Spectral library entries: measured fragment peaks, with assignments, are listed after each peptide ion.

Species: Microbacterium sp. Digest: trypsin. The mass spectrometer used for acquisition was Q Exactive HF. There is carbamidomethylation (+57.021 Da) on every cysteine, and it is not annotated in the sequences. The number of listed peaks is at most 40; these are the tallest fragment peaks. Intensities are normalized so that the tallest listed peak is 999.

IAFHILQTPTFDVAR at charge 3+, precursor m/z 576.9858
120.081 360 imm(F)
129.066 155
129.102 419
136.076 92
147.076 278
157.134 203 a2
158.092 156 y1-NH3
159.077 219
171.112 315
175.072 320
175.119 412 y1
185.129 289 b2
187.071 307
189.069 165
199.108 205
199.180 317
242.150 147
251.150 172
270.145 999
285.135 177
288.156 256
302.154 449
345.227 402 y3
356.174 213 int(AFH)
441.257 158 a4
460.250 270 y4
469.254 409 b4
530.268 587
554.346 139 a5
582.338 283 b5
607.322 417 y5
659.310 347
695.425 150 b6
708.368 404 y6
710.401 89
787.405 582 y7-H2O
805.416 708 y7
900.490 198
957.514 500
1028.548 366
Probability: 0.99